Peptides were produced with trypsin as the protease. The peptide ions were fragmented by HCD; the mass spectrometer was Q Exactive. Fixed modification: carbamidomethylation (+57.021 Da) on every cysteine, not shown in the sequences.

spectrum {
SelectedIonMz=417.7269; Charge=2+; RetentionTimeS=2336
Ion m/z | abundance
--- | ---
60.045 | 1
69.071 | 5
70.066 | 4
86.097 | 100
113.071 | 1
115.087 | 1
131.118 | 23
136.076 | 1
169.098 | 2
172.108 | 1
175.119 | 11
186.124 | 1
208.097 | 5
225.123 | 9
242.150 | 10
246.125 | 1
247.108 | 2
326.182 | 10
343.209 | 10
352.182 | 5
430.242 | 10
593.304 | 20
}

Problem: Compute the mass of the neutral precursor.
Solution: 833.439 Da, which is the difference m/z − 1.00728 multiplied by 2.

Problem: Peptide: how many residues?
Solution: Its length is 7 residues.

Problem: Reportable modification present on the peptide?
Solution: Nope.

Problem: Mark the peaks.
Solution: 175.119 [y1 +R], 343.209 [y3 +PA], 430.242 [y4 +S], 593.304 [y5 +Y], 242.150 [b2 +IQ], 326.182 [y3-NH3], 352.182 [y6-H2O++], 225.123 [b2-NH3], 169.098 [int. PA], 60.045 [imm S], 70.066 [imm P], 86.097 [imm L/I], 136.076 [imm Y]

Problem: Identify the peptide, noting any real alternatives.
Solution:
1. IQYSPAR [0.99]

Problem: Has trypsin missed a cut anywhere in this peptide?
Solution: No missed sites.

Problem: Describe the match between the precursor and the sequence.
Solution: Compared with the calculated m/z (417.7271), the error amounts to -0.4 ppm.